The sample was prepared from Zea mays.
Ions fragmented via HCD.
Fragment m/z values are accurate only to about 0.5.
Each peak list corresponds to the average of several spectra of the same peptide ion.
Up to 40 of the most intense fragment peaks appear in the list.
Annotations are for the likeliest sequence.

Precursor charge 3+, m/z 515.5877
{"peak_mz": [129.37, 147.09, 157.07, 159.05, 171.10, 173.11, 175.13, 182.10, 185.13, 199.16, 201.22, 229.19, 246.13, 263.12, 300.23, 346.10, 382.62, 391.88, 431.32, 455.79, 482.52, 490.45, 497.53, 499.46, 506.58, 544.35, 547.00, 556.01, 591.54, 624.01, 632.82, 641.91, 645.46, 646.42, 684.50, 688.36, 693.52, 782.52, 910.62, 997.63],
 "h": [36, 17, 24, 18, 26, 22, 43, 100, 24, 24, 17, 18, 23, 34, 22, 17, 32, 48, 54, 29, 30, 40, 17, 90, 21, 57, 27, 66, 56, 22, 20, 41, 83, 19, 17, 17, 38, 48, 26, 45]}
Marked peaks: y1 175.13; y4 431.32; y5 544.35; y6 645.46; y7 782.52; y7²⁺ 391.88; y9 910.62; y9²⁺ 455.79; y10 997.63; y10²⁺ 499.46; y11²⁺ 556.01; y12²⁺ 591.54; y13²⁺ 641.91; b2 263.12; b8²⁺ 382.62; y2-NH3 229.19; y11-H2O²⁺ 547.00; b3-H2O 346.10; y2 or b2-NH3 246.13; y6 iso1 646.42
Proposed sequence: DM(ox)TALSGAHTIGQAR
Confidence: 99%
Could also be: none in contention
Mods: oxidation on M2
Monoisotopic mass: 1543.7413 Da